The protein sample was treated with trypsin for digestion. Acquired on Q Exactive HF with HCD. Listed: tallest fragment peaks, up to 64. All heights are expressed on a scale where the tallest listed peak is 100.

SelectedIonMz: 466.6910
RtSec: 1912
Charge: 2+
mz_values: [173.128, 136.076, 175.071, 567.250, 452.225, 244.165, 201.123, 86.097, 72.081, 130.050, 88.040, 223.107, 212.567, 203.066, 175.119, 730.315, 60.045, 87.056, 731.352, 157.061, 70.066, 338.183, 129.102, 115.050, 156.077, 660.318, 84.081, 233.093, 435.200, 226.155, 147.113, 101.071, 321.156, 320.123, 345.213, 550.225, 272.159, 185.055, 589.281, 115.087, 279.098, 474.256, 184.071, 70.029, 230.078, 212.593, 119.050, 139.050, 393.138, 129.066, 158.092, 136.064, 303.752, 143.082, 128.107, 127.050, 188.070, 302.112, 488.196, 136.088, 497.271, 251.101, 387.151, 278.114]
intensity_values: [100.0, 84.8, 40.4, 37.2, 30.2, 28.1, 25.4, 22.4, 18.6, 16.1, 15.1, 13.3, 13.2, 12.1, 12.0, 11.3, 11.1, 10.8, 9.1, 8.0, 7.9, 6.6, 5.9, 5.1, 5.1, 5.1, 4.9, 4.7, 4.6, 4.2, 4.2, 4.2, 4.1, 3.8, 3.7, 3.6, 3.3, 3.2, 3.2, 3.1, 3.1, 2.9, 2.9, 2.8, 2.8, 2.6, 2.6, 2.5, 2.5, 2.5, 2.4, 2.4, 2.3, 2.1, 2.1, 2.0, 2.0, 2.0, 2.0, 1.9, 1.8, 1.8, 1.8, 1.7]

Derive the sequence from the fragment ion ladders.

Precursor (2+) at m/z 466.6910: neutral mass 931.367 Da.

y fragments, read from the C-terminus, starting with one water and one proton (19.018):
y1 175.119: +156.101 = R
y2 338.183: +163.064 = Y
y3 452.225: +114.042 = N
y4 567.250: +115.025 = D
y5 730.315: +163.065 = Y
Last y ion to whole peptide (MH+): 202.06 = maybe A + M, or C + V, or D + S; order not shown

Combined: {202.06}YDNYR. These steps give only the mass of each gap.

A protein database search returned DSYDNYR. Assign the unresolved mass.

202.06 Da is DS, whose residues add up to 202.059.
Total: 931.367 Da calculated, 931.367 Da from the precursor.

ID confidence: high
Interpreted peaks:
175.12: y1
338.18: y2
452.23: y3
567.25: y4
730.32: y5
203.07: b2
158.09: y1-NH3
321.16: y2-NH3
435.20: y3-NH3
550.23: y4-NH3
185.06: b2-H2O
88.04: a1
175.07: a2
223.11: int SY-CO
230.08: int DN
233.09: int SY-H2O
251.10: int SY
278.11: int NY
279.10: int YD
393.14: int YDN
60.05: Imm-S
87.06: Imm-N
136.08: Imm-Y